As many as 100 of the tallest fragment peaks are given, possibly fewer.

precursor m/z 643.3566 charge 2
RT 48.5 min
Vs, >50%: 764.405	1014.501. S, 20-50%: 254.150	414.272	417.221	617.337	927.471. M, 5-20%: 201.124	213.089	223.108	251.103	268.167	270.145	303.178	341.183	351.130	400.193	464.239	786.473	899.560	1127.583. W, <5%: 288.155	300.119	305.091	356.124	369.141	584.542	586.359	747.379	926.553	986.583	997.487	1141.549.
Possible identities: {"DPSSLK[Lactyl]ATPGIK": "40%"}
Peak assignments: 414.272 y4; 786.473 y7; 899.560 y8; 213.089 b2; 986.583 y9; 369.141 b4-H2O; 586.359 y6; 300.119 b3

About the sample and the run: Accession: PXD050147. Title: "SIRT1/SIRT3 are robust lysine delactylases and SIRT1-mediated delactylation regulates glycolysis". The sample was sourced from Homo sapiens. Experimental condition: strain: HepG2; material: cells; health: hepatoblastoma; genotype: SIRT1 knockout; extract: lysine lactylation peptide enrichment (pan anti-Kla). Digestion: trypsin. The fragmentation method was HCD, and the measurements were made on Q Exactive HF.